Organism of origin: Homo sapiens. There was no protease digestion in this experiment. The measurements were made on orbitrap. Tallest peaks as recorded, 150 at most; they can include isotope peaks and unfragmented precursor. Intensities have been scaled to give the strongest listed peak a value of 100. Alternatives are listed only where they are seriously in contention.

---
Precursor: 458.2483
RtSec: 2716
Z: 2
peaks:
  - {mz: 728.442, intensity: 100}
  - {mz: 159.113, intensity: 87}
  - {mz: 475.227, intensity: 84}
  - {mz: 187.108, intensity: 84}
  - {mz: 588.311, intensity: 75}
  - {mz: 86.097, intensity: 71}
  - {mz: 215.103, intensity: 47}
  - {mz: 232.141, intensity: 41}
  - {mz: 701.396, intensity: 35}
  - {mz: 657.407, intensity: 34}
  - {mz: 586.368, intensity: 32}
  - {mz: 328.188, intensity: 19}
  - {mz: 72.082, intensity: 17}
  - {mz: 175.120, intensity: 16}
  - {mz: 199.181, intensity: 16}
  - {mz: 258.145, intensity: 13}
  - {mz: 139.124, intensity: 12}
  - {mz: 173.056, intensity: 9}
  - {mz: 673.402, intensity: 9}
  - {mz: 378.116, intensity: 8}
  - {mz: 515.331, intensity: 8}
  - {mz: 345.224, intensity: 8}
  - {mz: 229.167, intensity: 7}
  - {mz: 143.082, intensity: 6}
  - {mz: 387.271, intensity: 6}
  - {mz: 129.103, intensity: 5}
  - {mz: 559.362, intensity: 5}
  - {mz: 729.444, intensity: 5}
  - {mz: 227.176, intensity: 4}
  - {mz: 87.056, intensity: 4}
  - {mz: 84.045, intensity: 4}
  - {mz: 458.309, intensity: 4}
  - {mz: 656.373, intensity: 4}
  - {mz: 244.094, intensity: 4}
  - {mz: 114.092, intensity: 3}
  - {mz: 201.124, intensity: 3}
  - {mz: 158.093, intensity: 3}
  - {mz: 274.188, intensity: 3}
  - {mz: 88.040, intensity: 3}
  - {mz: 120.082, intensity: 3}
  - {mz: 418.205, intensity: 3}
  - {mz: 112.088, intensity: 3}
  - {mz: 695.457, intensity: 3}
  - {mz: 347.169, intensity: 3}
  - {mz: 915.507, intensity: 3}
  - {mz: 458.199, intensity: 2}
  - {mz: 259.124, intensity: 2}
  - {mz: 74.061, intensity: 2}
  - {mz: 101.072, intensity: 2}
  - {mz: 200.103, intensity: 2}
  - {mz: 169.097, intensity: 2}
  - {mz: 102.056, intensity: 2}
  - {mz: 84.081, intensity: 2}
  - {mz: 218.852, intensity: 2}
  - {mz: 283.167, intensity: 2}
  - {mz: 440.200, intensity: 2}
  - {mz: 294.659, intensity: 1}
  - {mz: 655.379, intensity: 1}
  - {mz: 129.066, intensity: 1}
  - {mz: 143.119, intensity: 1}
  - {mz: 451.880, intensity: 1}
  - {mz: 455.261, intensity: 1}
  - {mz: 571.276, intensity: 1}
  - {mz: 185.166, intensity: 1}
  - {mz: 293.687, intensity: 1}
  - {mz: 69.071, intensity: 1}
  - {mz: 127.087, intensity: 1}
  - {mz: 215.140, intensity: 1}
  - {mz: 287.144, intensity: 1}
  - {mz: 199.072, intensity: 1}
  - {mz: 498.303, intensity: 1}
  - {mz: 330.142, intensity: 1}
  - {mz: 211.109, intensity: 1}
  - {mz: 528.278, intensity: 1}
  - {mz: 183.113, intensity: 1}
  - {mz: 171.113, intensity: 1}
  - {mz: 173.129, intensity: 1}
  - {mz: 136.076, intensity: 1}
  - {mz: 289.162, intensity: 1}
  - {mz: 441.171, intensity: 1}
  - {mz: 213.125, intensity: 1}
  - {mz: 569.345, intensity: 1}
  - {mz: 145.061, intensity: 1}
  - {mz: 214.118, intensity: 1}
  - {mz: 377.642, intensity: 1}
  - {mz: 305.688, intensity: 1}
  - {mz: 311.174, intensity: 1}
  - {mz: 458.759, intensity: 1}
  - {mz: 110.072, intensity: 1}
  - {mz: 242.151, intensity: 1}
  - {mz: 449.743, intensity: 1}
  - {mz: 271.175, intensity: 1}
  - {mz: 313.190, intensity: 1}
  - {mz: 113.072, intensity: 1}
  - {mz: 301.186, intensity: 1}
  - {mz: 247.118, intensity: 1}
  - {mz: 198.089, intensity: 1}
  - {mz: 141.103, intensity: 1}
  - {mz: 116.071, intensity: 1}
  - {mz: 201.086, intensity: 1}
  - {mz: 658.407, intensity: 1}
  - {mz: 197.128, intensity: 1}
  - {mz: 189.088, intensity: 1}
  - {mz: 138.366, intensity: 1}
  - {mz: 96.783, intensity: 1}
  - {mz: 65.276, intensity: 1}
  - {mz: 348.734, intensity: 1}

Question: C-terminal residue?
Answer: Arginine (R)

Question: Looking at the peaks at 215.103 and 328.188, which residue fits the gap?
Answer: The gap comes to 113.085. The residue that fits is leucine or isoleucine (L/I), residue mass 113.084.

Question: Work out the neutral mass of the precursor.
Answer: 914.482 Da = 2 × (m/z − 1.00728).

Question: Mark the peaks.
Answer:
  175.120 y1
  232.141 y2
  347.169 y3
  418.205 y4
  475.227 y5
  588.311 y6
  294.659 y6++
  701.396 y7
  215.103 b2
  328.188 b3
  158.093 y1-NH3
  330.142 y3-NH3
  88.040 a1
  187.108 a2
  101.072 int(GA-CO)
  129.066 int(GA)
  143.119 int(IG-CO)
  145.061 int(DG-CO)
  171.113 int(IG)
  173.056 int(DG)
  199.181 int(II-CO)
  227.176 int(II)
  242.151 int(IGA)
  244.094 int(GAD)
  72.082 V immonium
  86.097 L/I immonium
  112.088 R-NH3 immonium

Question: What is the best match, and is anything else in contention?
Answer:
  DVIIGADGR (99%)
Likely co-fragmented peptide: SVAAAQLVR (2+, m/z 457.77): b3 258.145, y2 274.188, y3 387.271, y4 515.331, b6 528.278, y5 586.368, y6 657.407, y7 728.442